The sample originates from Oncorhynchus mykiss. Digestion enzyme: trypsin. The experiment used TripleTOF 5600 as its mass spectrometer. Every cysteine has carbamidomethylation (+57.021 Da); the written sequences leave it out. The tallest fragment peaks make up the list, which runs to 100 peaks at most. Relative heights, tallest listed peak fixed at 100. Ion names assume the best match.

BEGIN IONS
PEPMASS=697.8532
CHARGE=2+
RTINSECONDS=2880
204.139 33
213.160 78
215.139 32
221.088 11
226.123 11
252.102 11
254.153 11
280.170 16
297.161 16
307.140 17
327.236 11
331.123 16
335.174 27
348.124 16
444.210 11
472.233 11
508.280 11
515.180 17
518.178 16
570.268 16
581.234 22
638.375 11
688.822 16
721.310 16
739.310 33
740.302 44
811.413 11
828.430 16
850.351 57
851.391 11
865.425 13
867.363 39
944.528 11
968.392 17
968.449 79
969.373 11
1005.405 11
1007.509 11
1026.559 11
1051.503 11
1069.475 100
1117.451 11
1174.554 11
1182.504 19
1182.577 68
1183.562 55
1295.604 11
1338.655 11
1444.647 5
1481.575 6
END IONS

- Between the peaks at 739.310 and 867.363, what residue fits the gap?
  The residue matching the gap of 128.053 is glutamine (Q), residue mass 128.059.

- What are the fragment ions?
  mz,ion
335.174,y3 +MGK
581.234,y5 +DM
739.310,y7 +GT
867.363,y8 +Q
1069.475,y10 +TT
213.160,b2 +VL
721.310,y7-H2O
850.351,y8-NH3
638.375,b6-H2O
1174.554,b11-NH3
348.124,internal TDM

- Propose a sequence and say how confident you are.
  1) VLLTTQGTDMMGK, probability 0.99

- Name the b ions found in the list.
  b2.

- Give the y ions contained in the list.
  y3, y5, y7, y8 and y10.